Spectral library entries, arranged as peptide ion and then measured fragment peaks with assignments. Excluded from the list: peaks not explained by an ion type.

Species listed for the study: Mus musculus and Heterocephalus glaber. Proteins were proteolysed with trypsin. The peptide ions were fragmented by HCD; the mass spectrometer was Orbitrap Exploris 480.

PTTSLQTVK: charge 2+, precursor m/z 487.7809
BEGIN PEAKS
* 877.499; 100 (y(8))
* 776.453; 93 (y(7))
* 758.449; 11 (y(7)-H2O)
* 711.368; 10 (b(7)-H2O)
* 675.407; 36 (y(6))
* 588.373; 12 (y(5))
* 347.230; 21 (y(3))
* 282.144; 11 (b(3)-H2O)
* 246.182; 13 (y(2))
* 199.107; 31 (b(2))
* 181.098; 21 (b(2)-H2O)
* 171.113; 64 (a(2))
* 147.113; 35 (y(1))
* 130.087; 18 (y(1)-NH3)
* 129.102; 67 (y(1)-H2O)
END PEAKS
Assignment confidence: secure

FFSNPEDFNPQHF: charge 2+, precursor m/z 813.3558
BEGIN PEAKS
* 1130.498; 69 (y(9))
* 1113.462; 8 (y(9)-NH3)
* 904.398; 13 (y(7))
* 789.368; 14 (y(6))
* 642.299; 14 (y(5))
* 603.244; 12 (int(PEDFN))
* 565.749; 21 (y(9)²⁺)
* 528.256; 75 (y(4))
* 510.243; 7 (y(4)-H2O)
* 382.177; 13 (b(3))
* 364.168; 14 (b(3)-H2O)
* 363.177; 11 (int(PQH))
* 342.132; 12 (int(PED))
* 303.146; 45 (y(2))
* 295.144; 42 (b(2))
* 267.150; 87 (a(2))
* 227.102; 8 (int(PE))
* 226.121; 8 (int(PQ))
* 212.104; 9 (int(NP))
* 202.083; 8 (int(SN))
* 120.081; 100 (Imm-F)
* 110.072; 25 (Imm-H)
END PEAKS
Assignment confidence: secure

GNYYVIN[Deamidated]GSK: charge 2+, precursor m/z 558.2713
BEGIN PEAKS
* 944.475; 25 (y(8))
* 781.410; 64 (y(7))
* 618.346; 92 (y(6))
* 519.278; 68 (y(5))
* 406.193; 100 (y(4))
* 388.184; 12 (y(4)-H2O)
* 335.135; 20 (b(3))
* 327.134; 14 (int(YY))
* 318.108; 9 (b(3)-NH3)
* 299.139; 28 (int(YY-CO))
* 291.167; 40 (y(3))
* 263.140; 13 (int(YV))
* 234.143; 12 (y(2))
* 172.072; 38 (b(2))
* 155.046; 19 (b(2)-NH3)
* 144.078; 10 (a(2))
* 136.076; 97 (Imm-Y)
* 129.103; 23 (y(1)-H2O)
END PEAKS
Assignment confidence: probable
Alternative assignments: GNYYVLN[Deamidated]GSK [outside chance]

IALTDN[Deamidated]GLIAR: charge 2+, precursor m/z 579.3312
BEGIN PEAKS
* 1044.571; 34 (y(10))
* 1026.546; 3 (y(10)-H2O)
* 973.532; 53 (y(9))
* 860.448; 100 (y(8))
* 843.424; 2 (y(8)-NH3)
* 842.438; 8 (y(8)-H2O)
* 759.401; 70 (y(7))
* 742.376; 2 (y(7)-NH3)
* 741.390; 4 (y(7)-H2O)
* 644.373; 72 (y(6))
* 627.350; 5 (y(6)-NH3)
* 529.346; 58 (y(5))
* 513.780; 8 (y(10)-H2O²⁺)
* 478.265; 4 (y(9)-H2O²⁺)
* 472.327; 4 (y(4))
* 430.726; 2 (y(8)²⁺)
* 399.267; 2 (b(4))
* 359.242; 6 (y(3))
* 330.165; 3 (int(LTD))
* 312.157; 2 (int(LTD-H2O))
* 298.211; 7 (b(3))
* 286.178; 5 (int(ALT))
* 286.140; 2 (int(N[Deamidated]GL))
* 246.156; 7 (y(2))
* 217.082; 3 (int(TD))
* 215.139; 11 (int(LT))
* 187.144; 10 (int(LT-CO))
* 185.129; 66 (b(2))
* 175.118; 9 (y(1))
* 157.134; 40 (a(2))
END PEAKS
Assignment confidence: secure

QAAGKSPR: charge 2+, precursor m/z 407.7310
BEGIN PEAKS
* 686.394; 21 (y(7))
* 615.359; 90 (y(6))
* 544.322; 48 (y(5))
* 487.299; 19 (y(4))
* 399.218; 100 (precursor-NH3²⁺)
* 398.725; 91 (precursor-H2O²⁺)
* 359.204; 43 (y(3))
* 341.195; 36 (y(3)-H2O)
* 308.182; 14 (y(6)²⁺)
* 272.173; 16 (y(2))
* 182.093; 23 (b(2)-H2O)
* 175.119; 89 (y(1))
* 172.108; 16 (a(2))
END PEAKS
Assignment confidence: secure

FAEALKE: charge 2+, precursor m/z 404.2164
BEGIN PEAKS
* 642.346; 5 (y(6)-H2O)
* 589.318; 23 (y(5))
* 571.311; 7 (y(5)-H2O)
* 460.278; 13 (y(4))
* 389.239; 8 (y(3))
* 348.158; 5 (b(3))
* 314.172; 4 (int(EAL))
* 276.155; 16 (y(2))
* 272.125; 8 (int(AEA))
* 258.146; 10 (y(2)-H2O)
* 219.113; 9 (b(2))
* 201.087; 7 (int(AE))
* 191.118; 24 (a(2))
* 185.128; 3 (int(AL))
* 120.081; 100 (Imm-F)
END PEAKS
Assignment confidence: secure